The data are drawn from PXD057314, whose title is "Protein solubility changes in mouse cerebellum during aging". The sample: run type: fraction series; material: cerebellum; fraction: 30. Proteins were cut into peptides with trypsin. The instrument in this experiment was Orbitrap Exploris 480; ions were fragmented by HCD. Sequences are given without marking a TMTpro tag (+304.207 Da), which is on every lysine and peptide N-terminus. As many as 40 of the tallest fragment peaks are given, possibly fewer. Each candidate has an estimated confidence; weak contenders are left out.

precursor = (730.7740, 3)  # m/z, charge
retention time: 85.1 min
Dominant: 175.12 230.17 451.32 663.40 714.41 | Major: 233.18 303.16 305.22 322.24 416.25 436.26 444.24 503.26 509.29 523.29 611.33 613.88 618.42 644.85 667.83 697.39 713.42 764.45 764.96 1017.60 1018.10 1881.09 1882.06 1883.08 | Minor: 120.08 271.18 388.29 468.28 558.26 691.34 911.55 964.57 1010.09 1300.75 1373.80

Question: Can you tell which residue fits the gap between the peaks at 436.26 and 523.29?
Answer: The match is serine (S): gap 87.03, residue mass 87.03.

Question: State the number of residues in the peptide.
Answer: 12 amino acid residues.

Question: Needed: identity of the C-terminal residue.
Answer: Lysine, i.e. K.

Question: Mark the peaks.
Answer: 451.32 is y1, 663.40 is y3, 764.45 is y4, 964.57 is y6, 436.26 is b1, 523.29 is b2, 613.88 is b6^2+, 305.22 is tag ion

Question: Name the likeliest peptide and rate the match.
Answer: MSLKGTTVTPDK - 99%

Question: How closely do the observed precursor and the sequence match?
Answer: m/z (calc) = 730.7710; error = +4.1 ppm.

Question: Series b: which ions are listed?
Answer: b1, b2 and b6.